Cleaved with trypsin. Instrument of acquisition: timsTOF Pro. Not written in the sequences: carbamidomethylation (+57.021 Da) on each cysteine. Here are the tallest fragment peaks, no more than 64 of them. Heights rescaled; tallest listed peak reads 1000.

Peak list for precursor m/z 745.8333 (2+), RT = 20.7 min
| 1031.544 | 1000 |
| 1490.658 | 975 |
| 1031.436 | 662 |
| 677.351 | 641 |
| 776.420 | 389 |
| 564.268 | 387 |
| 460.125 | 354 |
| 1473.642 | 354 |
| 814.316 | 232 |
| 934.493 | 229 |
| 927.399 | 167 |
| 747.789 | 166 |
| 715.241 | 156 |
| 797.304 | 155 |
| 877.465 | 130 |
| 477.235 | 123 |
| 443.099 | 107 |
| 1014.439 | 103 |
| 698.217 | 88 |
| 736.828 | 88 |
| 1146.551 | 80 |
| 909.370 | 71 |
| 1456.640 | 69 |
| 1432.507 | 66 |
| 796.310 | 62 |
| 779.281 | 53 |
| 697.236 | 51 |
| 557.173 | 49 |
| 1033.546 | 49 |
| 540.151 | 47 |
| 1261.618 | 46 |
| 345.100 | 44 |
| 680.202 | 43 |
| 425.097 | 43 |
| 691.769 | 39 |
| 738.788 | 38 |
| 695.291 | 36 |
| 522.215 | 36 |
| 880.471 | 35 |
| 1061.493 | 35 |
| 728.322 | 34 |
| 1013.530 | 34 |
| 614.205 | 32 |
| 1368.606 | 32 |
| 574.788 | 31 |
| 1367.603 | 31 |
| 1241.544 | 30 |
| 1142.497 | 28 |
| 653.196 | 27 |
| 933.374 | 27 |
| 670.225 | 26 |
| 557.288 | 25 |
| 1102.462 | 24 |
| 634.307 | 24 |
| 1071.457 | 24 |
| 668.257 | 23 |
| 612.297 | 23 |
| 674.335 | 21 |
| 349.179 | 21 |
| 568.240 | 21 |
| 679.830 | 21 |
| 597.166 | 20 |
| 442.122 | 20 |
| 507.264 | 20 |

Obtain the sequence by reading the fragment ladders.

The neutral mass of the precursor (m/z 745.8333, 2+) is 1489.652 Da.

The y ions, taken from the C-terminus, build up from water plus a proton (19.018):
y ion 349.179: +330.161 = a stretch of undetermined residues
y ion 477.235: +128.056 = a gap (could be Q, or A + G, in either order)
y ion 564.268: +87.033 = S
y ion 677.351: +113.083 = L/I
y ion 776.420: +99.069 = V
y ion 877.465: +101.045 = T
y ion 934.493: +57.028 = G
y ion 1031.544: +97.051 = P
y ion 1146.551: +115.007 = D
Gap between the last y ion and the whole peptide (MH+): 344.11 = a stretch of undetermined residues

b series from the N-terminal end, starting value H+ (1.007):
b ion 345.100: +344.093 = a stretch of undetermined residues
b ion 460.125: +115.025 = D
b ion 557.173: +97.048 = P
b ion 614.205: +57.032 = G
b ion 715.241: +101.036 = T
b ion 814.316: +99.075 = V
b ion 927.399: +113.083 = L/I
b ion 1014.439: +87.040 = S
b ion 1071.457: +57.018 = G
b ion 1142.497: +71.040 = A
Last b -> MH+ - H2O (whole peptide): 330.15 = a stretch of undetermined residues

So far the sequence reads [gap 344.093]DPGTVLSGA[gap 330.161], with masses in place of the unread parts. L = Leu or Ile.

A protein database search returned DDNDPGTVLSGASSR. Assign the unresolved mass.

Gap 344.093 -> DDN (344.097)
Gap 330.161 -> SSR (330.165)
The whole peptide comes to 1489.664 Da, against 1489.652 measured.

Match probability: 0.99
Matched peaks:
b3 345.100
y3 349.179
b4-H2O 442.122
b4-NH3 443.099
b4 460.125
y5 477.235
y11-H2O++ 507.264
b5-NH3 540.151
b5 557.173
y6 564.268
b6-NH3 597.166
b6 614.205
y7 677.351
b7-H2O 697.236
b7-NH3 698.217
b7 715.241
precursor-H2O++ 736.828
y8 776.420
b8-H2O 796.310
b8-NH3 797.304
b8 814.316
y9 877.465
b9-H2O 909.370
b9 927.399
y10 934.493
y11-H2O 1013.530
b10 1014.439
y11 1031.544
b11 1071.457
b12 1142.497
y12 1146.551
precursor 1490.658